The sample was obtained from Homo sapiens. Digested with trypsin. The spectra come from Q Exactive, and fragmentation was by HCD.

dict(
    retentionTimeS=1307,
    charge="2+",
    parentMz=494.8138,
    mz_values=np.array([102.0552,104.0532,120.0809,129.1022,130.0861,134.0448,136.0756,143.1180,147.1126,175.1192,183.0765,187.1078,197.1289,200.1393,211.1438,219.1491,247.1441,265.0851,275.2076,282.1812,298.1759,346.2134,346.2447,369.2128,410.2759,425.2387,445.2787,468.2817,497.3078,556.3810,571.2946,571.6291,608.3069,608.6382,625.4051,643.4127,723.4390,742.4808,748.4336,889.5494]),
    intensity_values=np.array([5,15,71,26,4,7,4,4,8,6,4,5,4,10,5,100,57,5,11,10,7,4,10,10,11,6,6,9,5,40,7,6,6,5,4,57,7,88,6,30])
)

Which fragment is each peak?
  120.0809 imm(F)
  129.1022 y1-H2O
  130.0861 y1-NH3
  147.1126 y1
  187.1078 VS internal
  200.1393 AK internal
  211.1438 PL internal
  219.1491 a2
  247.1441 b2
  275.2076 y2
  282.1812 PLA internal
  298.1759 SPL internal
  346.2134 b3
  346.2447 y3
  369.2128 SPLA internal
  410.2759 PLAK internal
  445.2787 y8(2+)
  556.3810 y5
  625.4051 y6-H2O
  643.4127 y6
  742.4808 y7
  889.5494 y8

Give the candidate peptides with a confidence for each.
#1 VFVSPLAKK | 99%

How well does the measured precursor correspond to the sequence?
Theoretical m/z 494.8131; mass error +1.4 ppm.

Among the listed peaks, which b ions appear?
b2 and b3.

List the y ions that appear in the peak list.
y1, y2, y3, y5, y6, y7 and y8.